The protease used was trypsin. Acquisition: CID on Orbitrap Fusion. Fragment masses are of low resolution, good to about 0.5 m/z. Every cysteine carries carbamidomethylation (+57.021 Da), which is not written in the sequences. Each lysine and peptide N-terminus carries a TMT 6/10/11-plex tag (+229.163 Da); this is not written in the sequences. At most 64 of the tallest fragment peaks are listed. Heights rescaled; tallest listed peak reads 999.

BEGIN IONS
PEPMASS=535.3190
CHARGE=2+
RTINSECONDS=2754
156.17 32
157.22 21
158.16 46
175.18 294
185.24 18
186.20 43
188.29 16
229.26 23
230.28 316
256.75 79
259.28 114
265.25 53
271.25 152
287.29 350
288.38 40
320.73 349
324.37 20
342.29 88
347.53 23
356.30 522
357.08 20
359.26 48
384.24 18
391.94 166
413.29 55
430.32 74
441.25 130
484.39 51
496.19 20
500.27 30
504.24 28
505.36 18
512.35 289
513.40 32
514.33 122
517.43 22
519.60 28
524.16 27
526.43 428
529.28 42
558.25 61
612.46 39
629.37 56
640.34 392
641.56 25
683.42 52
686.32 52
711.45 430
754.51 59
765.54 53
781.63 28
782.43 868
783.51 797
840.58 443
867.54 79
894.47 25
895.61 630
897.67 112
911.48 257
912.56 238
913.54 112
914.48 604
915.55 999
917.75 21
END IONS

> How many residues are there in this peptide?
Peptide length = 9 residues.

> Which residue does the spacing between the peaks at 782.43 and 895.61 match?
The observed gap, 113.18, agrees with the residue mass of leucine or isoleucine (L/I), 113.08.

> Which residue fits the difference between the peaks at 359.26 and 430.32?
The two peaks differ by 71.06; this matches alanine (A), residue mass 71.04.

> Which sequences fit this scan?
GPGAQAALR, probability 99%

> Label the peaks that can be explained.
* 175.18 = y1
* 359.26 = y3
* 430.32 = y4
* 629.37 = y6
* 783.51 = y8
* 287.29 = b1
* 384.24 = b2
* 441.25 = b3
* 512.35 = b4
* 640.34 = b5
* 711.45 = b6
* 782.43 = b7
* 895.61 = b8
* 158.16 = y1-NH3
* 271.25 = y2-NH3
* 342.29 = y3-NH3
* 259.28 = a1
* 356.30 = a2
* 484.39 = a4
* 683.42 = a6
* 754.51 = a7
* 867.54 = a8
* 526.43 = parent-H2O++
* 513.40 = b4 13C